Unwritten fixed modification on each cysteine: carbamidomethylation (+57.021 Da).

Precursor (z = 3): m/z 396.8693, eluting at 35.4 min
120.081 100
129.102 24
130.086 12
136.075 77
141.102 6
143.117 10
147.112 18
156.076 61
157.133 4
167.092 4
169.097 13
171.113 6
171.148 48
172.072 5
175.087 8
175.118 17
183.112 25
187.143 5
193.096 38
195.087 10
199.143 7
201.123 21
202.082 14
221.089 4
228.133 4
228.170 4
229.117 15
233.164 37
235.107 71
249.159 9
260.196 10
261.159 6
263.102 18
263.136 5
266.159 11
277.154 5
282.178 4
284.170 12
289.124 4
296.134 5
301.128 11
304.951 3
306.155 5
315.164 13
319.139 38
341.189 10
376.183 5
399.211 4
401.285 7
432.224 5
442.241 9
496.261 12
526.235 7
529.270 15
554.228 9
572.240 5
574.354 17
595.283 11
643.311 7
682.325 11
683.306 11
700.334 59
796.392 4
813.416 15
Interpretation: LDFIGNSTGHK
Confidence in the match: 0.99
Modified residues: none; Formula: C52H81N15O17; Precursor mass error: -6.2 ppm; Intensity explained: 35%; Backbone bonds with an ion: 9 of 10; Source protein: Proliferation marker protein Ki-67 (Mki67, E9PVX6); Position in protein: 1889-1899; Protein's organism: Mus musculus; Observed mass: 1187.586 Da; Order taken from the database: L1-D2
Explained peaks: 120.081 [immonium F]; 129.102 [y1-H2O+]; 130.086 [y1-NH3+]; 147.112 [y1+]; 201.123 [a2+]; 229.117 [b2+]; 266.159 [y2-H2O+]; 284.170 [y2+]; 296.134 [int. TGH]; 341.189 [y3+]; 376.183 [b3+]; 432.224 [int. FIGN]; 442.241 [y4+]; 529.270 [y5+]; 643.311 [y6+]; 682.325 [y7-H2O+]; 683.306 [y7-NH3+]; 700.334 [y7+]; 796.392 [y8-NH3+]; 813.416 [y8+]

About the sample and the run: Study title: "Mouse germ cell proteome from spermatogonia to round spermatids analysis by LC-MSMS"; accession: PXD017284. Sample source (organism): Mus musculus. Experimental condition: material: male germ cells; fraction: fraction 3. The peptides result from digestion with trypsin. Precursors were fragmented using HCD; instrument: Q Exactive HF.